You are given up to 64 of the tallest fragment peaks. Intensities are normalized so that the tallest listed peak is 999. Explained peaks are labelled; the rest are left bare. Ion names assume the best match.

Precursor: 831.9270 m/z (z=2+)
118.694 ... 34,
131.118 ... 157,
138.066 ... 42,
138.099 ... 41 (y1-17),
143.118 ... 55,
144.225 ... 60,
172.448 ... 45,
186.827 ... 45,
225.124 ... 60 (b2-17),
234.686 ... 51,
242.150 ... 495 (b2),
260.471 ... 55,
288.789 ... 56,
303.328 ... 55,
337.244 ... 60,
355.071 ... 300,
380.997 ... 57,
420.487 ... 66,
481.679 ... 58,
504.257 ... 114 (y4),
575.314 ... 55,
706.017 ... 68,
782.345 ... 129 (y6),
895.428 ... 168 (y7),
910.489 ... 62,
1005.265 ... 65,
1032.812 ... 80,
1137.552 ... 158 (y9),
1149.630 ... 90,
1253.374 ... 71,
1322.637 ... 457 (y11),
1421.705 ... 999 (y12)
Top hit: LQVGQELIDYFSDK(+8)
Probability: 90%
Lower-ranked matches: none found
PTMs: a heavy SILAC label on K14
Calculated mass: 1661.8392 Da
Precursor error: +0.1 ppm
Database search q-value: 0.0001
Protein: CLIP-associating protein 1 (CLASP1, Q7Z460)
Species: Homo sapiens
Precursor neutral mass: 1661.839 Da

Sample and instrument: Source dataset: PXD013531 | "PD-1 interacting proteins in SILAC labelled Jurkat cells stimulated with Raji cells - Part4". Sample origin: Homo sapiens. Conditions of this sample: strain: Jurkat T cells with heavy-labelled Raji B cells; material: PD-1-OST affinity-purified complexes from cell lysate; extract: Strep-Tactin affinity purification. Proteins were proteolysed with trypsin. Mass spectrometer used: Orbitrap Fusion Lumos. Fragments with a clear isotope pattern were recalculated as singly charged ions.